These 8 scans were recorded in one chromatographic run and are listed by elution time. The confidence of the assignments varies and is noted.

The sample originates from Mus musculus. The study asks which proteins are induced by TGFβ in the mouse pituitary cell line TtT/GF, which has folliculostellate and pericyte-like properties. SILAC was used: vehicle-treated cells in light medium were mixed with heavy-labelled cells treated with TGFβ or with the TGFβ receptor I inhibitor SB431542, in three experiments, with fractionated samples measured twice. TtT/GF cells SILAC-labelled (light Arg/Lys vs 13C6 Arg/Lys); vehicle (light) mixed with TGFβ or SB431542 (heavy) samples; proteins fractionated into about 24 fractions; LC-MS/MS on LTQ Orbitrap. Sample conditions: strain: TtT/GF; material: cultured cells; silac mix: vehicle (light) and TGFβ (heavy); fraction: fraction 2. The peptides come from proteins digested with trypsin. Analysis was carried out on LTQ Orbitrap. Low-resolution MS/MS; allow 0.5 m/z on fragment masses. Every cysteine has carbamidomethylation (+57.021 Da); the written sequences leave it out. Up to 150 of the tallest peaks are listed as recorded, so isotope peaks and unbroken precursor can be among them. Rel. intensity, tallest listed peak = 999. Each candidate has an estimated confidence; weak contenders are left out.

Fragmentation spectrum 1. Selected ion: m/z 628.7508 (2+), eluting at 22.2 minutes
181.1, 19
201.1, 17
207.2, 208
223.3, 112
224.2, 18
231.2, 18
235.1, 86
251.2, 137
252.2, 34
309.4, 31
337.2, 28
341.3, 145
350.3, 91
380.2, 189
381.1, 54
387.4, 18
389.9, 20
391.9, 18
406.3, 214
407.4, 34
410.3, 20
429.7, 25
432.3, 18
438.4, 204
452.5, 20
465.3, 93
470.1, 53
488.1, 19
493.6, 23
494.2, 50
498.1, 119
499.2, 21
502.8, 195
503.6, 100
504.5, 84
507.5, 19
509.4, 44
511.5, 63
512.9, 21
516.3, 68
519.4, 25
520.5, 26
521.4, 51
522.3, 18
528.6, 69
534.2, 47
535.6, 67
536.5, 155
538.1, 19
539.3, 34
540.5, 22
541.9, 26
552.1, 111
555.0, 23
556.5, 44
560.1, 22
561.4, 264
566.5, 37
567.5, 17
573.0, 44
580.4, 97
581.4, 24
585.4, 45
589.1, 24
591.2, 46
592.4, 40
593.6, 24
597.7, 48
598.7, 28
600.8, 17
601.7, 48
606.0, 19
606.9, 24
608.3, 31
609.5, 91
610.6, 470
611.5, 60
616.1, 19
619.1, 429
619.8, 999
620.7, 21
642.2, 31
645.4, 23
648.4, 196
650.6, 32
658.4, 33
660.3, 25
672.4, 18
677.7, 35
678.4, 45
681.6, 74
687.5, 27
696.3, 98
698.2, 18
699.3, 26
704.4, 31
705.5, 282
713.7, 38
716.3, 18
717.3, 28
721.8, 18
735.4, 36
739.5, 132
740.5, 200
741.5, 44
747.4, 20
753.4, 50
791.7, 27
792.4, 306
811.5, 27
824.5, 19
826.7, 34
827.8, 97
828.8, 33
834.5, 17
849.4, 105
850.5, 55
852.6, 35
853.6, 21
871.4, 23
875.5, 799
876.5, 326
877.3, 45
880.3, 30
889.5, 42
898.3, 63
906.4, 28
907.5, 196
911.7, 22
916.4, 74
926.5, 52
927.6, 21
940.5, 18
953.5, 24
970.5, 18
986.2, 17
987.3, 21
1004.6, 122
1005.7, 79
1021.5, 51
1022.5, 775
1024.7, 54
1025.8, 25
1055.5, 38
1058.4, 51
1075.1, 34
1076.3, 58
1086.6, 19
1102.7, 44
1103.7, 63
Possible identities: {"SFDDSGSGYCR[+6.0201]": 0.99}
Explained peaks: 341.3: y2+, 561.4: y4+, 648.4: y5+, 705.5: y6+, 792.4: y7+, 907.5: y8+, 1022.5: y9+, 235.1: b2+, 350.3: b3+, 465.3: b4+, 696.3: b7+, 753.4: b8+, 916.4: b9+, 889.5: y8-H2O+, 502.8: y9-H2O++, 678.4: b7-H2O+, 735.4: b8-H2O+, 207.2: a2+, 619.8: p-H2O++

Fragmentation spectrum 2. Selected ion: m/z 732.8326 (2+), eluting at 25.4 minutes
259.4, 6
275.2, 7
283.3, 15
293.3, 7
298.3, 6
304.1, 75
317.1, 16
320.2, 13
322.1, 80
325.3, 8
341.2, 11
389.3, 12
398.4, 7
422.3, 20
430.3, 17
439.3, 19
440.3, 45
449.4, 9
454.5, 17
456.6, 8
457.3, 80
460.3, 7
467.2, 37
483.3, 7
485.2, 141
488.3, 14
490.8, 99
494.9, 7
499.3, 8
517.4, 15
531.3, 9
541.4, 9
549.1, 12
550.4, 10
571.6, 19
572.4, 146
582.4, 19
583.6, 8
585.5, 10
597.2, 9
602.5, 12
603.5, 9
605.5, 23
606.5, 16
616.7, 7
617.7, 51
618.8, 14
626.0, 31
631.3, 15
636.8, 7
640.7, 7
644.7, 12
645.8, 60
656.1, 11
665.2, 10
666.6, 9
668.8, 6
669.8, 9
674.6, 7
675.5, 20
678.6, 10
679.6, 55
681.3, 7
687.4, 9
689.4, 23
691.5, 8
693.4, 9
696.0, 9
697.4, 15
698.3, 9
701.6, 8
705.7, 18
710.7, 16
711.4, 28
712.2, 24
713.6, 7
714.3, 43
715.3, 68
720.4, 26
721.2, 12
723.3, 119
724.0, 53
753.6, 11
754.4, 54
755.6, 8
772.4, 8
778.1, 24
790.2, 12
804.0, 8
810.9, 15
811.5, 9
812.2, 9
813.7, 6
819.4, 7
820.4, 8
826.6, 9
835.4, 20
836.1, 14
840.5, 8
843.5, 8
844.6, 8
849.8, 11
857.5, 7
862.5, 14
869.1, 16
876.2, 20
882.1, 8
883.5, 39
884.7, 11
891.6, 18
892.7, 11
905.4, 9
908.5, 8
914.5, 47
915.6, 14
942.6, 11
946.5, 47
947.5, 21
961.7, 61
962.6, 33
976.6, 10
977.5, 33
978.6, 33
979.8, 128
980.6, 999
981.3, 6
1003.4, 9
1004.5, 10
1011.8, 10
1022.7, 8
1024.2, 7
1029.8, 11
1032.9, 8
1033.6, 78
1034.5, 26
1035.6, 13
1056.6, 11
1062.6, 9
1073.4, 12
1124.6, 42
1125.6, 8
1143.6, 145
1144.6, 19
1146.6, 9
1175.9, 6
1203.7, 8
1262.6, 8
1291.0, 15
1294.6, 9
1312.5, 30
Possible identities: {"SSFYPEGDQETAK[+6.0201]": 0.99}
Explained peaks: 754.4: y7+, 980.6: y9+, 490.8: y9++, 1143.6: y10+, 572.4: y10++, 645.8: y11++, 689.4: y12++, 322.1: b3+, 485.2: b4+, 711.4: b6+, 1312.5: b12+, 304.1: b3-H2O+, 467.2: b4-H2O+, 457.3: a4+, 723.3: p-H2O++, 755.6: y7+ isotope, 1144.6: y10+ isotope

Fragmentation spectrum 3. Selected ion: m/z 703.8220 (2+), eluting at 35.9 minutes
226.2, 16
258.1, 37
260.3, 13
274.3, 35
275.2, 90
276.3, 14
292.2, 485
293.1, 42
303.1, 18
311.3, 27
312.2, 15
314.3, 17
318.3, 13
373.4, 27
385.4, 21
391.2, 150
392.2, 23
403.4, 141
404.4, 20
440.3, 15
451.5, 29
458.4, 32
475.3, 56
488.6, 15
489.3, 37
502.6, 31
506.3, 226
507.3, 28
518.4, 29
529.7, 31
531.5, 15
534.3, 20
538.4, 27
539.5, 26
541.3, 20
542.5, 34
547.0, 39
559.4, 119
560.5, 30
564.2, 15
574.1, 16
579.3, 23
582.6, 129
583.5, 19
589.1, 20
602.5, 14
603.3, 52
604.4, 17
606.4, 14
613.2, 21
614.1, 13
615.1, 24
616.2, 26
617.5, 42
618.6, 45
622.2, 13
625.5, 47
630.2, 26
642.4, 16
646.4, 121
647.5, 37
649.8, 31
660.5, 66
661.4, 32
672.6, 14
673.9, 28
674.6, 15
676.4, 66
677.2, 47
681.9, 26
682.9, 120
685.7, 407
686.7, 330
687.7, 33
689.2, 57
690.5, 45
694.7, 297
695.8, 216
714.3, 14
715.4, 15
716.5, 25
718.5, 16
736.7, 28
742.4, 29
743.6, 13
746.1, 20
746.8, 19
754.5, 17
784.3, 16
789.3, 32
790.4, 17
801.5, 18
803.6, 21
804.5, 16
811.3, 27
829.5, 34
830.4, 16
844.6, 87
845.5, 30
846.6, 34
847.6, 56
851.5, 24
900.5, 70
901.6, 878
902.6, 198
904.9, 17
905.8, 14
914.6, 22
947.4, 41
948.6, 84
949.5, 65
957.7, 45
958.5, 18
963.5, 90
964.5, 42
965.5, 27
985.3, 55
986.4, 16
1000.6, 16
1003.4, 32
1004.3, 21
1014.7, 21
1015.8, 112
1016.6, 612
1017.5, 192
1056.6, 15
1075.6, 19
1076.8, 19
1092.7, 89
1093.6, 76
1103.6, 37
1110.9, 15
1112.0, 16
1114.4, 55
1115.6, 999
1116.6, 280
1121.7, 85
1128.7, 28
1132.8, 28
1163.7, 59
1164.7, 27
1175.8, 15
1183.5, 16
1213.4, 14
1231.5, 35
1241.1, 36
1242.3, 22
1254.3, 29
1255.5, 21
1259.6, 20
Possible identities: {"YQVDPDACFSAK[+6.0201]": 0.99}
Explained peaks: 311.3: y3+, 458.4: y4+, 901.6: y8+, 1016.6: y9+, 1115.6: y10+, 292.2: b2+, 391.2: b3+, 506.3: b4+, 603.3: b5+, 789.3: b7+, 275.2: b2-NH3+, 489.3: b4-NH3+, 694.7: p-H2O++, 392.2: b3+ isotope, 507.3: b4+ isotope, 604.4: b5+ isotope, 790.4: b7+ isotope, 902.6: y8+ isotope, 1017.5: y9+ isotope, 1116.6: y10+ isotope

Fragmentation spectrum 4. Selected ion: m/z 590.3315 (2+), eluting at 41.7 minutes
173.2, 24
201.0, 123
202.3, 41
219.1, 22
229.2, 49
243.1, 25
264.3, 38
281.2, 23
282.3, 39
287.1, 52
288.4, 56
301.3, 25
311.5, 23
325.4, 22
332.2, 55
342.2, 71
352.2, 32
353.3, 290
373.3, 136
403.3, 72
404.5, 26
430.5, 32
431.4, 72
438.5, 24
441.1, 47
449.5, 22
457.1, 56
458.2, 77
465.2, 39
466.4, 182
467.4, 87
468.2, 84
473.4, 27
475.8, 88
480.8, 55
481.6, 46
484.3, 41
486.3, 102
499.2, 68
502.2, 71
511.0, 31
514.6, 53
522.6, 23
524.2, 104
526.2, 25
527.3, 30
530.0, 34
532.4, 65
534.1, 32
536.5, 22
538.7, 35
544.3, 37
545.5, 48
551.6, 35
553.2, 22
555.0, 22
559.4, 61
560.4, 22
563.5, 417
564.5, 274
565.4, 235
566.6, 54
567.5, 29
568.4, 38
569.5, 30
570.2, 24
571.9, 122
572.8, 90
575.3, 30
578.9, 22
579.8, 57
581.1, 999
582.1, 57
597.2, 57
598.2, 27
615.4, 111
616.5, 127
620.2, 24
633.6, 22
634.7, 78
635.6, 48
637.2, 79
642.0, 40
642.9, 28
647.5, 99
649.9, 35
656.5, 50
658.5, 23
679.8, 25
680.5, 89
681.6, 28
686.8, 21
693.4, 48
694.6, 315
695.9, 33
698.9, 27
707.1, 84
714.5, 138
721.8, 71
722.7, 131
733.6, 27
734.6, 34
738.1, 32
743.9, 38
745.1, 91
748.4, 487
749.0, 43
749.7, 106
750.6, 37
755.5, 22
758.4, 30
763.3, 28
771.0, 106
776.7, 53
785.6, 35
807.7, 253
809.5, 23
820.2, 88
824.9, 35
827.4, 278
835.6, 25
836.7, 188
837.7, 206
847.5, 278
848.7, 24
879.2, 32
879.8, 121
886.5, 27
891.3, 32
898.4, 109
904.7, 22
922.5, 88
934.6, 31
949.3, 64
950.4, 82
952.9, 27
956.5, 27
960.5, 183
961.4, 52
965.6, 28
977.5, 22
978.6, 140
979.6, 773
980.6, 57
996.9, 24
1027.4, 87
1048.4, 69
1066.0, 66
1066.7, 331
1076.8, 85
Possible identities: {"ISGDLEVLAEK[+6.0201]": 0.99}
Explained peaks: 282.3: y2+, 353.3: y3+, 466.4: y4+, 694.6: y6+, 807.7: y7+, 922.5: y8+, 979.6: y9+, 1066.7: y10+, 373.3: b4+, 486.3: b5+, 615.4: b6+, 714.5: b7+, 827.4: b8+, 898.4: b9+, 809.5: b8-H2O+, 581.1: p-H2O++, 980.6: y9+ isotope

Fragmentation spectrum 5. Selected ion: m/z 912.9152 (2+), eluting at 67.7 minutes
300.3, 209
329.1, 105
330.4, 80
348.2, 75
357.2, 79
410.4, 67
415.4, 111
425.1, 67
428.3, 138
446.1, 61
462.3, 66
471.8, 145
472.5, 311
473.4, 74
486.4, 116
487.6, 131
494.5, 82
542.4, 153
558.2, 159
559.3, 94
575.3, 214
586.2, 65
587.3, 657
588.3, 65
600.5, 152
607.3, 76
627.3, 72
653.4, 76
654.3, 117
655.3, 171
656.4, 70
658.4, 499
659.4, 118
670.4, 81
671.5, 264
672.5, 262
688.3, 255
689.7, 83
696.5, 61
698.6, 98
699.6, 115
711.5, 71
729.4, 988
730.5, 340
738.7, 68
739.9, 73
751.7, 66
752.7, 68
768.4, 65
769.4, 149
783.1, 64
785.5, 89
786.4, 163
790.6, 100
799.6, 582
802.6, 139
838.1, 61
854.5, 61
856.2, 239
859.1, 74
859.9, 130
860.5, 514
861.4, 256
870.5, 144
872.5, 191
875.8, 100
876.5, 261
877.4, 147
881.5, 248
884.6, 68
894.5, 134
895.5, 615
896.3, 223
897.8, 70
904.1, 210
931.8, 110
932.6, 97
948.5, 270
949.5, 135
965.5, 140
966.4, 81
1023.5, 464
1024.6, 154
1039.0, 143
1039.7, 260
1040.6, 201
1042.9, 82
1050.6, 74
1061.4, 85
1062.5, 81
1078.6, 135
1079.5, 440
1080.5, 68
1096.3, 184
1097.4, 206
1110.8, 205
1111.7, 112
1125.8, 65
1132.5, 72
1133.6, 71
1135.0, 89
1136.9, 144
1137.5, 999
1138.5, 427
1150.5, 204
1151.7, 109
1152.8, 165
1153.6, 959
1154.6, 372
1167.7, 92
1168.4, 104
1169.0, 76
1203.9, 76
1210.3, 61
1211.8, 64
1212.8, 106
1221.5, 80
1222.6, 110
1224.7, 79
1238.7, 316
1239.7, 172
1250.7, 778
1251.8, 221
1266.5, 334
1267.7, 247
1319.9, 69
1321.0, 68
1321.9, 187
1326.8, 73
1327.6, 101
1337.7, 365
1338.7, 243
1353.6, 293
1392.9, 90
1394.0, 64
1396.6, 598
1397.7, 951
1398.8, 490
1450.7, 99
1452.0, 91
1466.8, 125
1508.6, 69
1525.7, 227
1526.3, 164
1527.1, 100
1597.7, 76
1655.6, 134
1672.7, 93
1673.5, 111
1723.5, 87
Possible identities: {"LNM[+15.9949]EAINYMAADGDFK[+6.0201]": 0.75, "LNMEAINYM[+15.9949]AADGDFK[+6.0201]": 0.25}
These differ only in where the modification sits.
Explained peaks under the best match: 300.3: y2+, 415.4: y3+, 472.5: y4+, 587.3: y5+, 658.4: y6+, 729.4: y7+, 860.5: y8+, 1023.5: y9+, 1137.5: y10+, 1250.7: y11+, 1450.7: y13+, 1597.7: y14+, 799.6: y14++, 575.3: b5+, 688.3: b6+, 802.6: b7+, 965.5: b8+, 1167.7: b10+, 1238.7: b11+, 1353.6: b12+, 1525.7: b14+, 1672.7: b15+, 711.5: y7-H2O+, 357.2: b3-H2O+, 558.2: b5-NH3+, 670.4: b6-H2O+, 671.5: b6-NH3+, 785.5: b7-NH3+, 948.5: b8-NH3+, 1078.6: b9-H2O+, 1150.5: b10-NH3+, 1221.5: b11-NH3+, 1508.6: b14-NH3+, 904.1: p-H2O++, 473.4: y4+ isotope, 588.3: y5+ isotope, 659.4: y6+ isotope, 730.5: y7+ isotope, 861.4: y8+ isotope, 949.5: b8-NH3+ isotope, 966.4: b8+ isotope, 1024.6: y9+ isotope, 1138.5: y10+ isotope, 1151.7: b10-NH3+ isotope, 1239.7: b11+ isotope, 1251.8: y11+ isotope, 1673.5: b15+ isotope

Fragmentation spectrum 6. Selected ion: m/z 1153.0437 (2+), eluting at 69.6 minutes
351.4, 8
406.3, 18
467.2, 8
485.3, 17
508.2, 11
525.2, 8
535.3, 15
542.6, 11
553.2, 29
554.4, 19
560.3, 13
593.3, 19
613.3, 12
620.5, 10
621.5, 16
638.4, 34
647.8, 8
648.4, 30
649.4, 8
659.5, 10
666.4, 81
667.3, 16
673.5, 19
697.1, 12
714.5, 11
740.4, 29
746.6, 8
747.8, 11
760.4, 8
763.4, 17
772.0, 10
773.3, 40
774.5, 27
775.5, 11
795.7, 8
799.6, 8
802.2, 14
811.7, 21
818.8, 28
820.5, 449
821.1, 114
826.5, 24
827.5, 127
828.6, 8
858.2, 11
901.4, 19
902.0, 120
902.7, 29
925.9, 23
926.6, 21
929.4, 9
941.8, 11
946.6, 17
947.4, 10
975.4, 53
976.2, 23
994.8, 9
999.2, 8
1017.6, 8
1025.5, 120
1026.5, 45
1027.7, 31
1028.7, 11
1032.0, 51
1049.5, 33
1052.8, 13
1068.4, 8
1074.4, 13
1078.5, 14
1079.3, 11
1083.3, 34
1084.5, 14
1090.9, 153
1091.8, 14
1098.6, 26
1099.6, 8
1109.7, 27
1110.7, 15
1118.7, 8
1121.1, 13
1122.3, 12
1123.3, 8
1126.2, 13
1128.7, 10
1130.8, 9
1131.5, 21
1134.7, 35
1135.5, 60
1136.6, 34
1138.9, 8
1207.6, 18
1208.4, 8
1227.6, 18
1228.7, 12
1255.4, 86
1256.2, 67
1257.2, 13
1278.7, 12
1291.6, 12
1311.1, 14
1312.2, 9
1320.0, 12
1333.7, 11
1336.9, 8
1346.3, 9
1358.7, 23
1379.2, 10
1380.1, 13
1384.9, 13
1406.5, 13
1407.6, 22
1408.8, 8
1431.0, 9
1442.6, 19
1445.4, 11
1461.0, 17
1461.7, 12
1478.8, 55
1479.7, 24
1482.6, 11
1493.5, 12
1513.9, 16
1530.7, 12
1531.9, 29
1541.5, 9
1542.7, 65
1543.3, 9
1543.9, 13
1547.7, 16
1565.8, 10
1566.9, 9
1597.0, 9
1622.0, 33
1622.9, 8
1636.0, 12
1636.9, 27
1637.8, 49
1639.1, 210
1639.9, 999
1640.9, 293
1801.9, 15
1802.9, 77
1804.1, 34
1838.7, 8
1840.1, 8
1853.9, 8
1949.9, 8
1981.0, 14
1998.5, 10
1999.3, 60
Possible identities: {"ELLFYPPSMEATVSGESCPGK[+6.0201]": 0.99}
Explained peaks: 740.4: y7+, 827.5: y8+, 926.6: y9+, 1098.6: y11+, 1358.7: y13+, 1542.7: y15+, 1639.9: y16+, 820.5: y16++, 1802.9: y17+, 902.0: y17++, 1032.0: y19++, 666.4: b5+, 1478.8: b13+, 648.4: b5-H2O+, 638.4: a5+, 649.4: b5-H2O+ isotope, 667.3: b5+ isotope, 828.6: y8+ isotope, 1099.6: y11+ isotope, 1479.7: b13+ isotope, 1640.9: y16+ isotope, 1804.1: y17+ isotope

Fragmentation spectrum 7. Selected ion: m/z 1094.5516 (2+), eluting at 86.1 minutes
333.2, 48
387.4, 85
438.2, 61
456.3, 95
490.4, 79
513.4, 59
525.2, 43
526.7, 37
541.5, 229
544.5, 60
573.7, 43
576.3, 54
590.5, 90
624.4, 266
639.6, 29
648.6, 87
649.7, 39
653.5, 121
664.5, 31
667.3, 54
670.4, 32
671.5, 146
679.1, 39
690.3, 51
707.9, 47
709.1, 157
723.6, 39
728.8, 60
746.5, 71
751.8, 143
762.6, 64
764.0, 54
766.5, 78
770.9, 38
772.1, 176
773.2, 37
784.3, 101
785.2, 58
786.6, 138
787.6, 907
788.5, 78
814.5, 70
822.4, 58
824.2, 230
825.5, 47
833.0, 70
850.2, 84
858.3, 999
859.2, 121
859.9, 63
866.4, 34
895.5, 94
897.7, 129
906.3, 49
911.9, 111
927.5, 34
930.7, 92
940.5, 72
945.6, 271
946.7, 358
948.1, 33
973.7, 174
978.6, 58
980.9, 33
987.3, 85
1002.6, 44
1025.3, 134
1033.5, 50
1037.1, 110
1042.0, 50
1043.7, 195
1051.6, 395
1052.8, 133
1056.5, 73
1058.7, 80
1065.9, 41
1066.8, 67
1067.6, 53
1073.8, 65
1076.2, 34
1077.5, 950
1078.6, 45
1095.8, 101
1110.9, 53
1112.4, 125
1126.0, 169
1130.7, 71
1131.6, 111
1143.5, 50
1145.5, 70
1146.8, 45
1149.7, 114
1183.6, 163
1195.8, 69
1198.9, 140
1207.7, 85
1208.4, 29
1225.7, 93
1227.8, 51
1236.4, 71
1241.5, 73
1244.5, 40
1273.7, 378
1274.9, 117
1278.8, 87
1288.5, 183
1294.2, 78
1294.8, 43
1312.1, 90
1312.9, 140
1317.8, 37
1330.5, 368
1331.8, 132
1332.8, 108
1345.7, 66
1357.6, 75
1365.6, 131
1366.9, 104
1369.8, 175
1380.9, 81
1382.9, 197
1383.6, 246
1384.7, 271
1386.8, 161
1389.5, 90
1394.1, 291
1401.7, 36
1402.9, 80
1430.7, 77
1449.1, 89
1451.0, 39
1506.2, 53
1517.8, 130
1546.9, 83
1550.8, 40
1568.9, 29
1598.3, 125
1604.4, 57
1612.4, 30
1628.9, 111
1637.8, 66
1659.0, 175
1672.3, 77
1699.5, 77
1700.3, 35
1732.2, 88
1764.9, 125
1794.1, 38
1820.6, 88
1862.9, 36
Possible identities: {"ELMGEEILGASLSAPLTCYK[+6.0201]": 0.90}
Explained peaks: 690.3: y5+, 787.6: y6+, 858.3: y7+, 945.6: y8+, 1058.7: y9+, 1145.5: y10+, 1273.7: y12+, 1386.8: y13+, 1628.9: y15+, 973.7: y18++, 1043.7: b10+, 1130.7: b11+, 1330.5: b13+, 1401.7: b14+, 927.5: y8-H2O+, 1369.8: y13-NH3+, 671.5: b6-H2O+, 784.3: b7-H2O+, 1225.7: b12-H2O+, 1312.9: b13-H2O+, 1383.6: b14-H2O+, 785.2: b7-H2O+ isotope, 788.5: y6+ isotope, 859.2: y7+ isotope, 1274.9: y12+ isotope

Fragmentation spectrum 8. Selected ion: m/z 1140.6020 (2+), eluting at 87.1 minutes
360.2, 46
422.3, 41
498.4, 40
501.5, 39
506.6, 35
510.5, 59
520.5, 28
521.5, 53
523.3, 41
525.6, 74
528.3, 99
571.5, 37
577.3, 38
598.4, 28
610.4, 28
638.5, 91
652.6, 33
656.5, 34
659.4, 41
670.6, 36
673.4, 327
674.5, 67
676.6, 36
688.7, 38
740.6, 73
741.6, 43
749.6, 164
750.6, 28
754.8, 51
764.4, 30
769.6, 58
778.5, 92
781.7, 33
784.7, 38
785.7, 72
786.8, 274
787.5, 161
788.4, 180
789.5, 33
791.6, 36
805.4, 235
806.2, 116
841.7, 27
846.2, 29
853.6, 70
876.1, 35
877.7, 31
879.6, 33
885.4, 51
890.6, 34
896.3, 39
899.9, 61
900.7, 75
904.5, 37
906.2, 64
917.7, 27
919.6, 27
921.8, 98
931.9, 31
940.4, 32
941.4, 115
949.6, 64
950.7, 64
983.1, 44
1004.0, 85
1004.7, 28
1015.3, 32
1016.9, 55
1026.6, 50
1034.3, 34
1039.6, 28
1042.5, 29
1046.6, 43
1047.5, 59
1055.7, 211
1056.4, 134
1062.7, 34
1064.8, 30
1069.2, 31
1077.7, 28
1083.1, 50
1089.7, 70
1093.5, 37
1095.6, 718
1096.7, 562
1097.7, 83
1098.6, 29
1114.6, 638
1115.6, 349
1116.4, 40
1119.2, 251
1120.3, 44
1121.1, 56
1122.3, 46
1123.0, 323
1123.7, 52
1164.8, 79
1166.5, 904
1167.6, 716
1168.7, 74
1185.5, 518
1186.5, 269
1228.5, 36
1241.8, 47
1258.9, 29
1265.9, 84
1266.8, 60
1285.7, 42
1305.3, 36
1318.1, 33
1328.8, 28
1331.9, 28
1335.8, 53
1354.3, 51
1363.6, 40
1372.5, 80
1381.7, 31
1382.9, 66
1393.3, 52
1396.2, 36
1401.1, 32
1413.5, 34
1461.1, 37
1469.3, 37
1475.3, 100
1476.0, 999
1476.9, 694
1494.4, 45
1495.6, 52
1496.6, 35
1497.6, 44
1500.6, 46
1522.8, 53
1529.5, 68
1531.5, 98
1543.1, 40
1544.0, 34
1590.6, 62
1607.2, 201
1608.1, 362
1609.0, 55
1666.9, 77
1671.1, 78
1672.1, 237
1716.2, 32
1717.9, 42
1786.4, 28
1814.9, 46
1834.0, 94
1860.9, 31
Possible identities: {"EVTDTQMPLVAPVILPEMYK[+6.0201]": 0.99}
Explained peaks: 673.4: y5+, 786.8: y6+, 1095.6: y9+, 1166.5: y10+, 1265.9: y11+, 1476.0: y13+, 1607.2: y14+, 805.4: b7+, 1114.6: b10+, 1185.5: b11+, 1381.7: b13+, 1608.1: b15+, 1834.0: b17+, 1077.7: y9-H2O+, 528.3: b5-H2O+, 787.5: b7-H2O+, 788.4: b7-NH3+, 885.4: b8-NH3+, 789.5: b7-NH3+ isotope, 806.2: b7+ isotope, 1096.7: y9+ isotope, 1115.6: b10+ isotope, 1167.6: y10+ isotope, 1186.5: b11+ isotope, 1266.8: y11+ isotope, 1476.9: y13+ isotope, 1609.0: b15+ isotope